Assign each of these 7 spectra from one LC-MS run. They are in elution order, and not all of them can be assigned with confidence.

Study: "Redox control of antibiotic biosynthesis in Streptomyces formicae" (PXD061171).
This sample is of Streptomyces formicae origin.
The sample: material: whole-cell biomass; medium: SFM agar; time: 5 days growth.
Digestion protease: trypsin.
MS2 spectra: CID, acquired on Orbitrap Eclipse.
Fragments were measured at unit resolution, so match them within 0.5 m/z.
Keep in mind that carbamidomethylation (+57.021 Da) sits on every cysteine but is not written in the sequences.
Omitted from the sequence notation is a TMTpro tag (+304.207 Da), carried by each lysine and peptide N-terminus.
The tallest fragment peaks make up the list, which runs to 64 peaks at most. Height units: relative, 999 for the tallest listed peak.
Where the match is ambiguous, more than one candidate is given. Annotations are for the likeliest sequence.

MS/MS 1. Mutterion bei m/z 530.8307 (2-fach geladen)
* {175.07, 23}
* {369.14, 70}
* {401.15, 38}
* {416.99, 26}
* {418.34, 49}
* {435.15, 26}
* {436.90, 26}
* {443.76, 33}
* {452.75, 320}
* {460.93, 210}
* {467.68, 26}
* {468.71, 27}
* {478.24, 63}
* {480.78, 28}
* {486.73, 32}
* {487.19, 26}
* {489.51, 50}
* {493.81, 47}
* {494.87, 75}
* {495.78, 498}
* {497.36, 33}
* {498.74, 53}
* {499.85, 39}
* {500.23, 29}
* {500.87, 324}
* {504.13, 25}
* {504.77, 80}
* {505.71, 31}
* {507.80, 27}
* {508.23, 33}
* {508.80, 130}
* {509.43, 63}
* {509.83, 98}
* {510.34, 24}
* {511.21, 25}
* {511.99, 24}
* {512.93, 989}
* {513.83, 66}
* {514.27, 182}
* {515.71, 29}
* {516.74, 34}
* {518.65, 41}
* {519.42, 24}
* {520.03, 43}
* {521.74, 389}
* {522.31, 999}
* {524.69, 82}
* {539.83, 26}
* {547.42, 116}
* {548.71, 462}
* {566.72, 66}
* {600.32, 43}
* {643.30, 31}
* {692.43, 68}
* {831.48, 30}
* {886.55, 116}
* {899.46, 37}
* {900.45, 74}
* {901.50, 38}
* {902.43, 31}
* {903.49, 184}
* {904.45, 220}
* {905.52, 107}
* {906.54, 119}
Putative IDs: no reliable match

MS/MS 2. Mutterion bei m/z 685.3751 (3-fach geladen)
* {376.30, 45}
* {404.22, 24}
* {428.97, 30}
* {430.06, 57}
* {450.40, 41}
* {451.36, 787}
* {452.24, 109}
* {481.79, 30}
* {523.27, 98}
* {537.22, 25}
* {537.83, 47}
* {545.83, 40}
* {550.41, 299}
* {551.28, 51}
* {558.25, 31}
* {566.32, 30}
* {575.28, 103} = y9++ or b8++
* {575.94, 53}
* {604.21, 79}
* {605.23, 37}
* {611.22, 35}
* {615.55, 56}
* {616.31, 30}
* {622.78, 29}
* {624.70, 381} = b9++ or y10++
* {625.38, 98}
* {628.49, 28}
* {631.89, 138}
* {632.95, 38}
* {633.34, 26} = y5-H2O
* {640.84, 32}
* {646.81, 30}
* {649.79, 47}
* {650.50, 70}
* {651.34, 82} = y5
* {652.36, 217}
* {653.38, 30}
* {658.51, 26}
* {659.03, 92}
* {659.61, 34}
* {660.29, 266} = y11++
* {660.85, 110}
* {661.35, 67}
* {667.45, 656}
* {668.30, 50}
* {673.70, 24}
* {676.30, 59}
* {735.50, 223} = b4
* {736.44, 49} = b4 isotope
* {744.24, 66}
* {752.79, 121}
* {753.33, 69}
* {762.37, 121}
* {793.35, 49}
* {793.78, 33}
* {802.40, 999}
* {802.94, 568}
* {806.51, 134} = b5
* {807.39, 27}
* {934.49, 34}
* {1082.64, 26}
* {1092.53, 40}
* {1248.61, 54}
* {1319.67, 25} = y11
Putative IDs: {"EETAAVWGVRELPHR": "70%"}

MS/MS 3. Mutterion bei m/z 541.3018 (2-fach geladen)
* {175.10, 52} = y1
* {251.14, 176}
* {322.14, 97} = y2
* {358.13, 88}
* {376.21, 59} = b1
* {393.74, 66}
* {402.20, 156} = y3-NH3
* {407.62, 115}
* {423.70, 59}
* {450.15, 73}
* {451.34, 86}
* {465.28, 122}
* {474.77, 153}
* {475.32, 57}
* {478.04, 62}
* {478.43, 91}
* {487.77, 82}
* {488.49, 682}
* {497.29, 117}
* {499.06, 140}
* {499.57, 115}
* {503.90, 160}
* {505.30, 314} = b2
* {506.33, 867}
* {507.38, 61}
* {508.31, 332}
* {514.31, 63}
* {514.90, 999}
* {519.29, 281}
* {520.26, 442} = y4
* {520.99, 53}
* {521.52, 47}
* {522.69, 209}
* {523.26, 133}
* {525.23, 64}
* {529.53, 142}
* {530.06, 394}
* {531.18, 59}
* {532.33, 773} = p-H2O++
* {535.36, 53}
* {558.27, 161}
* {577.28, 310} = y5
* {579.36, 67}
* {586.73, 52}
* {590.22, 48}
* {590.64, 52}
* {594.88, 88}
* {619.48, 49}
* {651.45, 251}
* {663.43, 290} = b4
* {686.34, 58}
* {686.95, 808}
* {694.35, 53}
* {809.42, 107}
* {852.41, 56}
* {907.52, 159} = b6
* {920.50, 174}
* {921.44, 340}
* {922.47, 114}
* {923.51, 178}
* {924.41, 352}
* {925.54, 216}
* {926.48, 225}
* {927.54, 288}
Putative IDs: {"AEGTPFR": "70%"}

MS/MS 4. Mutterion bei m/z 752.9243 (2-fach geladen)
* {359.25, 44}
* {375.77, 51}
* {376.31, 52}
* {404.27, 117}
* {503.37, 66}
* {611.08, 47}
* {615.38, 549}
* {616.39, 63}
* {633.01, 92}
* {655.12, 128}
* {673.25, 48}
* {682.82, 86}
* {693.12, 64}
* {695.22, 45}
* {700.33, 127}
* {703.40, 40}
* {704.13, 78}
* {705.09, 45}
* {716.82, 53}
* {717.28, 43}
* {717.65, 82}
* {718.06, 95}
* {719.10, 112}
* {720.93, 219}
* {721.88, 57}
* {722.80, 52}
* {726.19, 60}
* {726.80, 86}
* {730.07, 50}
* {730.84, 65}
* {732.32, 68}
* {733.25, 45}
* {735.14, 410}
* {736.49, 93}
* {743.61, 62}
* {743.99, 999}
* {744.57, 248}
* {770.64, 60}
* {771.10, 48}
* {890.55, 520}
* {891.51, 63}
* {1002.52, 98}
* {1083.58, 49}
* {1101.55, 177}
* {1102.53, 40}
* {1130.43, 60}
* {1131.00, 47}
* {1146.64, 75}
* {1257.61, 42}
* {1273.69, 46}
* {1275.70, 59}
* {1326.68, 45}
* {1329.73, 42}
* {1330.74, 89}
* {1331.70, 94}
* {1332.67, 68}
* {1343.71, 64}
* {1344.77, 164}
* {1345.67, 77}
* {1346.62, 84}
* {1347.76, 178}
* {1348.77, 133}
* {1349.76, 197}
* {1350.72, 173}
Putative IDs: no confident match

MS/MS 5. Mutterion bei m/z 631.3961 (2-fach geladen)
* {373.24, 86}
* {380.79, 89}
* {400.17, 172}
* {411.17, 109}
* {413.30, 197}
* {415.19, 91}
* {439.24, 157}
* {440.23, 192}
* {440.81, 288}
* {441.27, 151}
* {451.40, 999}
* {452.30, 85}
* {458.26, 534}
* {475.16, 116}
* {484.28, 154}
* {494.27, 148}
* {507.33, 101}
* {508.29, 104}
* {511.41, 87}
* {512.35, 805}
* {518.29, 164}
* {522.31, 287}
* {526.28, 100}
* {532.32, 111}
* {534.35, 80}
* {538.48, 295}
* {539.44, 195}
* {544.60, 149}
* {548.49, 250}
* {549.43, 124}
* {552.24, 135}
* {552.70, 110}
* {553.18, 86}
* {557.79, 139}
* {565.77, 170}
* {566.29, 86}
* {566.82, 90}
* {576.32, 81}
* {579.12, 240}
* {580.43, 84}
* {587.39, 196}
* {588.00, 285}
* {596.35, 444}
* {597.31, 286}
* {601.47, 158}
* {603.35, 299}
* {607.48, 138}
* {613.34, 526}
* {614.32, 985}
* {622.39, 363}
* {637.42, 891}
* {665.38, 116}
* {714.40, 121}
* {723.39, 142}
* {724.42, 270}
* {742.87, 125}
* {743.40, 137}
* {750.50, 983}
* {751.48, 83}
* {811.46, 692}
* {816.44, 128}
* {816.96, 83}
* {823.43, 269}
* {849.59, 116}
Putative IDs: not identified

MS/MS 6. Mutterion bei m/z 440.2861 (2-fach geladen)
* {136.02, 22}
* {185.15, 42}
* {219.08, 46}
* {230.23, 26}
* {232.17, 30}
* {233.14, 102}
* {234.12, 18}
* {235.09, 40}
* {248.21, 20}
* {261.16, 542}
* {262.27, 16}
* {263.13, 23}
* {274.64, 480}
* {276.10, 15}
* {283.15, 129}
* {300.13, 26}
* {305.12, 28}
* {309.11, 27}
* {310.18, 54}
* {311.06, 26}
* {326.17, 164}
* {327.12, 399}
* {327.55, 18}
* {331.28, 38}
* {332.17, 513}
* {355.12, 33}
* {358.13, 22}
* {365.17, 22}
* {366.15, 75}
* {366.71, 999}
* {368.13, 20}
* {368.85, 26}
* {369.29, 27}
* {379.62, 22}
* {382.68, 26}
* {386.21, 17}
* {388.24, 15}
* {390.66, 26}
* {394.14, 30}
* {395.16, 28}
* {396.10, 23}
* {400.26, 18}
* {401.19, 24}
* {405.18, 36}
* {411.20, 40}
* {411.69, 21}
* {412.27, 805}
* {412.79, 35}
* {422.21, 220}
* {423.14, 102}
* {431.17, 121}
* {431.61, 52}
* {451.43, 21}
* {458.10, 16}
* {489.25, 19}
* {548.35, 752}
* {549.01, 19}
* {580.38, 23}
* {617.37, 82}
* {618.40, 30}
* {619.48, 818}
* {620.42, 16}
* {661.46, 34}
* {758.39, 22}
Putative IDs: no peptide assigned

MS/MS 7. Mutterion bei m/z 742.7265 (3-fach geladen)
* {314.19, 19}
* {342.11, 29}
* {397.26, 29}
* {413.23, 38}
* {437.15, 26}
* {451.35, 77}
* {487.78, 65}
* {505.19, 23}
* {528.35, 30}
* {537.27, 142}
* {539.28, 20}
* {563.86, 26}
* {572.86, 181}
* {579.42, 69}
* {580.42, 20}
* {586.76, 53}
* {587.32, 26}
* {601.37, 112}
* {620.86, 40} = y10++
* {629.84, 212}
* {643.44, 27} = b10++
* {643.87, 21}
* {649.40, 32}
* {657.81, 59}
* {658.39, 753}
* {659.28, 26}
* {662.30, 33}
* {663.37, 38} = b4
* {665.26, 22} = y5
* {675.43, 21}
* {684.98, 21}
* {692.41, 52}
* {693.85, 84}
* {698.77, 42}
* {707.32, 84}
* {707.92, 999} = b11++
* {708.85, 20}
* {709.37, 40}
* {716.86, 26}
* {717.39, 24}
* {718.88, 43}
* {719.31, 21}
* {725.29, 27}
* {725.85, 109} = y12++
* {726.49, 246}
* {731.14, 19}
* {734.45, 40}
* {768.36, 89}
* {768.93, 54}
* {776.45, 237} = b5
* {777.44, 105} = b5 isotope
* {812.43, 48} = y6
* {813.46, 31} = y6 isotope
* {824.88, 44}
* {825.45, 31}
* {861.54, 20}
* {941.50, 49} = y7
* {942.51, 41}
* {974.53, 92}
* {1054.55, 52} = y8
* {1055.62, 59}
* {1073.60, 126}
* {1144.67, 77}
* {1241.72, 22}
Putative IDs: {"DGGELPLDALEFFTELR": "90%"}
Matched intensity: 33%
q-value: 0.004